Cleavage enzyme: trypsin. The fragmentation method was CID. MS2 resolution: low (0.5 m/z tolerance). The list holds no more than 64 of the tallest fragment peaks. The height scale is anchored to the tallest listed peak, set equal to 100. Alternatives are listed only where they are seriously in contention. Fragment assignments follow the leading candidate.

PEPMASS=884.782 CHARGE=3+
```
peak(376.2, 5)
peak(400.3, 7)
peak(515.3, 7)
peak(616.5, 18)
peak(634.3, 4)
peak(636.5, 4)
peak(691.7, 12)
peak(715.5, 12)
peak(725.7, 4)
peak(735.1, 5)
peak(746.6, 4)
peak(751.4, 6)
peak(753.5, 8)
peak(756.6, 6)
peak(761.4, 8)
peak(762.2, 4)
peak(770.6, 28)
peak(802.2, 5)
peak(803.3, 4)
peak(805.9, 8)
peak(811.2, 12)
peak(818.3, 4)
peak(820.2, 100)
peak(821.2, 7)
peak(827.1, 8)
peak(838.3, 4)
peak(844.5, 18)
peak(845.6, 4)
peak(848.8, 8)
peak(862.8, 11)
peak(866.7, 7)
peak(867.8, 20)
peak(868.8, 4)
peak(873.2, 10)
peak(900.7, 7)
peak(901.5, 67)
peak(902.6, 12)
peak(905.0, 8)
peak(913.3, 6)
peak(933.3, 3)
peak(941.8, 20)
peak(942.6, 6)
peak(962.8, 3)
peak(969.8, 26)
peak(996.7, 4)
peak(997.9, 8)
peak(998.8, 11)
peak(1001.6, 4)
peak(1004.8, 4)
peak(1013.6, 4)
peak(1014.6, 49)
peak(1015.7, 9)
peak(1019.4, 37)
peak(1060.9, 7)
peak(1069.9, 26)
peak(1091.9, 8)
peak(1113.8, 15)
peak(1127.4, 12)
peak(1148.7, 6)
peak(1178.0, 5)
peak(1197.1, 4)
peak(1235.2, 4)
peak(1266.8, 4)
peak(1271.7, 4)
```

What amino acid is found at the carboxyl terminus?
That is arginine (R).

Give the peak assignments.
376.2 b3, 400.3 y3, 515.3 y4, 616.5 y5, 691.7 b11^2, 715.5 y6, 735.1 b12^2, 751.4 b6, 761.4 b13-H2O^2, 770.6 b13^2, 811.2 b14-H2O^2, 820.2 b14^2, 844.5 y7, 845.6 y7+i, 867.8 b15-H2O^2, 901.5 y8, 902.6 y8+i, 905.0 b16^2, 969.8 b17^2, 1014.6 y9, 1015.7 y9+i, 1019.4 b18^2, 1069.9 b19^2, 1113.8 y10, 1127.4 b20^2, 1266.8 b10, 1271.7 y12

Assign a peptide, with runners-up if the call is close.
FLDLFDK[+8.0142]HELDSAVIGEVTDTNR[+10.0083], probability 99%

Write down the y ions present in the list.
y3, y4, y5, y6, y7, y8, y9, y10 and y12.

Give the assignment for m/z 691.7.
The identity of the m/z 691.7 peak is b11^2: the first 11 residues (FLDLFDKHELD), charge 2+.